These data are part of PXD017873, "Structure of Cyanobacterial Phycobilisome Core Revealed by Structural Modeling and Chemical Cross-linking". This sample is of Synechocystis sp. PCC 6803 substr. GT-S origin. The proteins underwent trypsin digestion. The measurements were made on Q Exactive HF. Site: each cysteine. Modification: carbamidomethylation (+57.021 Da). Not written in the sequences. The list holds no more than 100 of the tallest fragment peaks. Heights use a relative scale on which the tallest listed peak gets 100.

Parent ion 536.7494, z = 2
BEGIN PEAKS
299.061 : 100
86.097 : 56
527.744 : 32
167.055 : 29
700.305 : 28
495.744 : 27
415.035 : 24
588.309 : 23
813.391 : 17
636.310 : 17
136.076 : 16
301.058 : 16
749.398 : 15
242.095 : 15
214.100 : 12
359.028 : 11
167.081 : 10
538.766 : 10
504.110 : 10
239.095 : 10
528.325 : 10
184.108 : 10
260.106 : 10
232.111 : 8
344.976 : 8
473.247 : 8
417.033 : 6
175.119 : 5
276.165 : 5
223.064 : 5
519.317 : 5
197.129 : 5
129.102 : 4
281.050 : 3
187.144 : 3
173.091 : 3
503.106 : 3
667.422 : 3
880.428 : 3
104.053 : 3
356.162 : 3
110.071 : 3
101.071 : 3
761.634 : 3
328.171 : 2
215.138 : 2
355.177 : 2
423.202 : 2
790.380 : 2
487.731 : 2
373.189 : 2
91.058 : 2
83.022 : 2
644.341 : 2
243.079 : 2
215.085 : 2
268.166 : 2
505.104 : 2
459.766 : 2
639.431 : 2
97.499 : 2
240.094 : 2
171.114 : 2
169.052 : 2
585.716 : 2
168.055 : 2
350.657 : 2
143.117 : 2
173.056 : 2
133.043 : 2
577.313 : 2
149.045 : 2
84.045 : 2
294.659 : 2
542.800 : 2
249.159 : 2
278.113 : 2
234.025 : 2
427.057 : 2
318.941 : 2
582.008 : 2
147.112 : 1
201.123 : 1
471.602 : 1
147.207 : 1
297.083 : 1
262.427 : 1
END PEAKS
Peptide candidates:
* QMIYNM(ox)TR (prob. 99%)
Formula: C44H73N13O14S2; Error: +0.1 ppm; Explained intensity: 35%; Bond coverage: 5 of 7; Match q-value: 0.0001; Species: Synechocystis sp.
Identified fragments:
84.045,Q-NH3 immonium
86.097,L/I immonium
101.071,a1
104.053,M immonium
136.076,Y immonium
175.119,y1
232.111,a2
242.095,b2-H2O
243.079,b2-NH3
260.106,b2
276.165,y2
350.657,y5(2+)
355.177,b3-H2O
356.162,b3-NH3
373.189,b3
423.202,y3
473.247,y4-CH4SO
527.744,precursor-H2O(2+)
636.310,y5-CH4SO
700.305,y5
813.391,y6
880.428,y7-CH4SO